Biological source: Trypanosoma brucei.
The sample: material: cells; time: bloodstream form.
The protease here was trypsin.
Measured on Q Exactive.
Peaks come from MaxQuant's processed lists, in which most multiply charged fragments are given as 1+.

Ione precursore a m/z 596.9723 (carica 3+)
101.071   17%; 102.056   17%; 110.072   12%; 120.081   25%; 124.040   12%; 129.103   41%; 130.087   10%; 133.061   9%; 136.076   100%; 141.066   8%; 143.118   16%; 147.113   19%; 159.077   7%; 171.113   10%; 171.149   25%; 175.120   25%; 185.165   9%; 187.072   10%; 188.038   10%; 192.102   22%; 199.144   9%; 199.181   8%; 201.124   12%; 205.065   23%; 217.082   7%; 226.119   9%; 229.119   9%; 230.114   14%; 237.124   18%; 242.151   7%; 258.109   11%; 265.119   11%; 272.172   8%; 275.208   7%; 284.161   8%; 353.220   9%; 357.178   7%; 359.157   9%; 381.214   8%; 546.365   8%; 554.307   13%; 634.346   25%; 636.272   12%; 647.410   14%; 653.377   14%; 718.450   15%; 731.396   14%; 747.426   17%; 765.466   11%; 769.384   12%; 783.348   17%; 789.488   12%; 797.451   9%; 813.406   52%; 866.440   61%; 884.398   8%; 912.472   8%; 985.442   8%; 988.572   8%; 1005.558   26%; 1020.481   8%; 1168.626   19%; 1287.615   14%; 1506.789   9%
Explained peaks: 147.113 (y1 +K) | 275.208 (y2 +K) | 546.365 (y5 +SAL) | 647.410 (y6 +T) | 718.450 (y7 +A) | 789.488 (y8 +A) | 1005.558 (y10 +SE) | 1168.626 (y11 +Y) | 634.346 (y12++ +V) | 265.119 (b2 +YT) | 129.103 (y1-H2O) | 130.087 (y1-NH3) | 1506.789 (y14-H2O) | 237.124 (a2) | 357.178 (internal QEV) | 359.157 (internal TQE) | 101.071 (Q immonium) | 102.056 (E immonium) | 136.076 (Y immonium)
Candidate: YTQEVYSEAATSALKK, probability 0.99
Species: Trypanosoma brucei | Neutral mass: 1787.895 Da | Order not shown by the fragments: Y1-T2, Q3-E4, S7-E8, S12-L14